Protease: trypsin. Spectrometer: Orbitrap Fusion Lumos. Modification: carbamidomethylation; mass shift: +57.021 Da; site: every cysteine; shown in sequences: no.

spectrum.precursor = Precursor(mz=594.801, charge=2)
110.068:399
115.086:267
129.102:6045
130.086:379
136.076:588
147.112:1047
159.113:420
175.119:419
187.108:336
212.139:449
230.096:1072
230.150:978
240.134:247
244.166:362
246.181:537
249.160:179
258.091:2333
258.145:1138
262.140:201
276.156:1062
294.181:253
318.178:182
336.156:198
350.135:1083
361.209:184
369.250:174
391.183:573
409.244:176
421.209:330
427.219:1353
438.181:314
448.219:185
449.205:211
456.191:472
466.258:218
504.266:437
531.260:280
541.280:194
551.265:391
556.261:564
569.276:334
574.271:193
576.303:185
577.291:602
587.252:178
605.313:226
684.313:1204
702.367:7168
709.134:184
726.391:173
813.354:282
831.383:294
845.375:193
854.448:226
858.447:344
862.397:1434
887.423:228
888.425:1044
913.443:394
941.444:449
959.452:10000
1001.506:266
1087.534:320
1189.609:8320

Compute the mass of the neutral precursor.
Applying (m/z − 1.00728) × 2 yields 1187.587 Da.

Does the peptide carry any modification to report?
The answer is no.

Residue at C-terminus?
Lysine, written K.

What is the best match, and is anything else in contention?
TKPCPTIDEK, 99%

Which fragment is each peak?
{"y1-H2O": 129.102, "y1-NH3": 130.086, "y1": 147.112, "b2-H2O": 212.139, "PC-CO internal": 230.096, "b2": 230.150, "PC internal": 258.091, "y2-H2O": 258.145, "y2": 276.156, "y3": 391.183, "PTID internal": 427.219, "b8-H2O²⁺": 448.219, "PCPT internal": 456.191, "y4": 504.266, "PTIDE internal": 556.261, "PCPTI internal": 569.276, "y5": 605.313, "y6": 702.367, "y7-NH3": 845.375, "y7": 862.397, "b8": 913.443, "y8-H2O": 941.444, "y8": 959.452}

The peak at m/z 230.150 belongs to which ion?
The peak at m/z 230.150 comes from b2, that is, the first 2 residues (TK), charge 1+.

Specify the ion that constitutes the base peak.
The signal at m/z 959.452 is annotated y8: the last 8 residues (PCPTIDEK), charge 1+.

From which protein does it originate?
Sperm microtubule inner protein 1 C-terminal domain-containing protein (g.10723, A0A1B6GT02, Cuerna arida), residues 78 to 87.

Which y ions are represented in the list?
y1, y2, y3, y4, y5, y6, y7 and y8.